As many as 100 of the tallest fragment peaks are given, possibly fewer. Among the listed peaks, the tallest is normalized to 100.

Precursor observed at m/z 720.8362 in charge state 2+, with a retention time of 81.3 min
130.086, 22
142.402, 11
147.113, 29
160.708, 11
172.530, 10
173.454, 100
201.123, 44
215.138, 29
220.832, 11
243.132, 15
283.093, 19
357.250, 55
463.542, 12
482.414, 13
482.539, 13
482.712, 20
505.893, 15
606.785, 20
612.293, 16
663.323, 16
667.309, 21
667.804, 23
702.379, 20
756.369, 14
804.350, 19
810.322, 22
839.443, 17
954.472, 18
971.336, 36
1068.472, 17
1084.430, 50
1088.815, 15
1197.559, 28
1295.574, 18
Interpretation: DLEEDHAC[+58.0055]IPIK (0.99)
Modifications: carboxymethylation on C8; Theoretical neutral mass: 1439.6602 Da; Precursor error: -1.7 ppm; Matched intensity: 49%; Bond coverage: 9 of 11; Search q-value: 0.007; Protein match: Elongation factor 2 (Eef2, P58252); Location: 560-571; Precursor neutral mass: 1439.658 Da
Fragment annotation:
130.086 y1-NH3
147.113 y1
201.123 a2
215.138 internal LE-CO
243.132 internal LE
357.250 y3
606.785 y10++
663.323 y11++
702.379 y6
810.322 b7
839.443 y7
954.472 y8
971.336 b8
1084.430 b9

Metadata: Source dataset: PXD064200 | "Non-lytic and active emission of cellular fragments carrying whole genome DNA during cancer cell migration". The sample was prepared from Mus musculus. Proteolysis was carried out with trypsin. The instrument used was Orbitrap Fusion.